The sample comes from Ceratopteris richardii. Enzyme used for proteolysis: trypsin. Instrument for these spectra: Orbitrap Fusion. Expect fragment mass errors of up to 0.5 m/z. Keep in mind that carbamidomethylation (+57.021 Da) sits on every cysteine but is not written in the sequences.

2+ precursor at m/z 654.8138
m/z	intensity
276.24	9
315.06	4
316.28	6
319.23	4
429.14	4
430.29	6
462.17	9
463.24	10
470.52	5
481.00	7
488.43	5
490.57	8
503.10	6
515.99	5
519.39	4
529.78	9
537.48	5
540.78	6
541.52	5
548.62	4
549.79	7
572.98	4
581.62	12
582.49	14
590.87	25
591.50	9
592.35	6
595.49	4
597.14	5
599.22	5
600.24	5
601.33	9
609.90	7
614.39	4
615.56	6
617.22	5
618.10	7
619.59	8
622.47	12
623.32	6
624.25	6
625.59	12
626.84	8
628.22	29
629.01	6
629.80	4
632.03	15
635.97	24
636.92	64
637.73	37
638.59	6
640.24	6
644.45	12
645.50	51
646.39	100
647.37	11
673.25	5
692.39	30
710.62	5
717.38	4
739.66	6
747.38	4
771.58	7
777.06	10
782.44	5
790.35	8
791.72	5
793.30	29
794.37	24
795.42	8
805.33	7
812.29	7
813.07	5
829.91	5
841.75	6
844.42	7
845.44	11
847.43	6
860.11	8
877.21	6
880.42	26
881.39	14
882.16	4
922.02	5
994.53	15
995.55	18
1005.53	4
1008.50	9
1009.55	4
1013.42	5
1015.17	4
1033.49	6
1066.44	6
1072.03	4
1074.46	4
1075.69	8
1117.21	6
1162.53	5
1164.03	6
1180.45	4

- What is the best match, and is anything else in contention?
  AGWNSTTESVTR - firm

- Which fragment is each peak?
  276.24 -> y2 | 315.06 -> b3 | 429.14 -> b4 | 462.17 -> y4 | 590.87 -> y10++ | 599.22 -> b6-H2O | 617.22 -> b6 | 619.59 -> y11++ | 645.50 -> precursor-H2O++ | 692.39 -> y6 | 793.30 -> y7 | 847.43 -> b8 | 880.42 -> y8 | 881.39 -> y8 isotope | 994.53 -> y9 | 1033.49 -> b10 | 1162.53 -> y10-H2O | 1180.45 -> y10